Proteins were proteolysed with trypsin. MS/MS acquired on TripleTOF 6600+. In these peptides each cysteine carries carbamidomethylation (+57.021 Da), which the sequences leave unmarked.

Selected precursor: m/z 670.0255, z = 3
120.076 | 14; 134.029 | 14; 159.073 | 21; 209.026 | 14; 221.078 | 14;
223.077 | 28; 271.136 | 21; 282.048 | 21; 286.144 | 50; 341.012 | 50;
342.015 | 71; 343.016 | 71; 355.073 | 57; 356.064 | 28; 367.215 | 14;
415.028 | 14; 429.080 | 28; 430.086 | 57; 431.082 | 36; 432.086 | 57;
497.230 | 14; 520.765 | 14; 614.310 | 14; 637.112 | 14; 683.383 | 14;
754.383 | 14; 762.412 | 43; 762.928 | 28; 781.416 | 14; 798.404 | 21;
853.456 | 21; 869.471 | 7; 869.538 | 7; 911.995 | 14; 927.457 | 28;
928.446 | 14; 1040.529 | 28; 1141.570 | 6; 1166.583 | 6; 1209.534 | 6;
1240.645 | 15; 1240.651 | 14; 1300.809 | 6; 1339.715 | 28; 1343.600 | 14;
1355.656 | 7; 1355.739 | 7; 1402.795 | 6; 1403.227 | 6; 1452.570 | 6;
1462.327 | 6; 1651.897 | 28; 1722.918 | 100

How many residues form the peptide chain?
19 amino acid residues.

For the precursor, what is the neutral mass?
By the relation M = (m/z − 1.00728) × 3, M is 2007.055 Da.

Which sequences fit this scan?
1) ADVAQAIVTVLEDSKTYGK (0.99)

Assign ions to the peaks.
  286.144 b3
  520.765 y9^2+
  683.383 y6
  762.412 y14^2+
  798.404 y7
  853.456 y16-NH3^2+
  869.471 b9
  927.457 y8
  1040.529 y9
  1240.645 y11
  1339.715 y12
  1651.897 y15
  1722.918 y16

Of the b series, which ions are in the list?
b3 and b9.

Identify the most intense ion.
The peak at m/z 1722.918 is the ion y16, which here means the last 16 residues (AQAIVTVLEDSKTYGK), charge 1+.

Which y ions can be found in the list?
y6, y7, y8, y9, y11, y12, y14, y15 and y16.